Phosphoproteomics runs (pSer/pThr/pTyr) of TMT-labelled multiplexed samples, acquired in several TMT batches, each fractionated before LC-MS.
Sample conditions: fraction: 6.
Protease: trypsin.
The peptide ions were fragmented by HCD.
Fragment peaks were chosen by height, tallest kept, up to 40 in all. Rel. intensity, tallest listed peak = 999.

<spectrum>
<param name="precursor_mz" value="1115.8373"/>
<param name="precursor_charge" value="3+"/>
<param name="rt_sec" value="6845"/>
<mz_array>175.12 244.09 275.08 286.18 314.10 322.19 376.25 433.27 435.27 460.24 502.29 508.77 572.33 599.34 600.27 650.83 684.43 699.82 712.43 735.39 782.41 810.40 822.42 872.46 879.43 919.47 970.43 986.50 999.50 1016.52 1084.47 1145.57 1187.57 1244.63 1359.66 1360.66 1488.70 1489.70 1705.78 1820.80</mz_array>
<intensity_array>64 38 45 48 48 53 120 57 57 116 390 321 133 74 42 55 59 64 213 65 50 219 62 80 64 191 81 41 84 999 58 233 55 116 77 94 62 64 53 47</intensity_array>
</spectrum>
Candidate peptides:
1) [+304.2071]-AGS[+79.9663]PLC[+57.0215]NSNLQDSEEDVEPPSYHLFR - 99%
Modified residues: a TMTpro tag on the N-terminus, phosphorylation on S3 and carbamidomethylation on C6
Elemental formula: C134[13C]7H215N36[15N]2O52PS
Theoretical neutral mass: 3344.4981 Da
Error: -2.4 ppm
Bond coverage: 18 of 25
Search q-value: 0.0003
Measured neutral mass: 3344.490 Da
Labelled peaks: 175.12: y1 | 244.09: int QD | 275.08: int C[+57.0215]N | 322.19: y2 | 376.25: b1 | 433.27: b2 | 435.27: y3 | 460.24: y7^2 | 502.29: b3-H3PO4 | 508.77: y8^2 | 572.33: y4 | 599.34: b4-H3PO4 | 600.27: b3 | 712.43: b5-H3PO4 | 735.39: y5 | 782.41: a5 | 810.40: b5 | 822.42: y6 | 872.46: b6-H3PO4 | 919.47: y7 | 970.43: b6 | 986.50: b7-H3PO4 | 999.50: y8-NH3 | 1016.52: y8 | 1084.47: b7 | 1145.57: y9 | 1187.57: b9-H3PO4 | 1244.63: y10 | 1359.66: y11 | 1360.66: y11 M+1 | 1488.70: y12 | 1489.70: y12 M+1